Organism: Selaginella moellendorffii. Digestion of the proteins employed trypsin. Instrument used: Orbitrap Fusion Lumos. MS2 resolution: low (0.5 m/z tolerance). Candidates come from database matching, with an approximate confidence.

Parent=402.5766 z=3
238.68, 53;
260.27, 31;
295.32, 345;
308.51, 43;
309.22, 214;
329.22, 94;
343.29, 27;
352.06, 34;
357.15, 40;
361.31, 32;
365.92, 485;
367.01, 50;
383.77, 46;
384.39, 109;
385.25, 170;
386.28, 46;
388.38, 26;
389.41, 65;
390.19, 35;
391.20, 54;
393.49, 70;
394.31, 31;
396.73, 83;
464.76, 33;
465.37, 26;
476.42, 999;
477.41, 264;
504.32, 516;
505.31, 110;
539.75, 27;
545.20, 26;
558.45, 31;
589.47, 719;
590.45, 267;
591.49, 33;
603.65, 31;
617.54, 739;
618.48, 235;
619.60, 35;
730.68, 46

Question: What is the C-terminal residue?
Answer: K, that is, lysine.

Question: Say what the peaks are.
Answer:
260.27 y2
295.32 y5++
309.22 b5++
352.06 y6++
365.92 b6++
389.41 y3
396.73 precursor-H2O+++
476.42 y4
477.41 y4 iso1
504.32 b4
505.31 b4 iso1
589.47 y5
590.45 y5 iso1
617.54 b5
618.48 b5 iso1
730.68 b6

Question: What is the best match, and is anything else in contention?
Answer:
1. KLDFLISELK (very high)

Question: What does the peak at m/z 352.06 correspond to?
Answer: Ion: y6++. m/z: 352.06. Corresponds to the last 6 residues (LISELK), charge 2+.

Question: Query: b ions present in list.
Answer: b4, b5 and b6.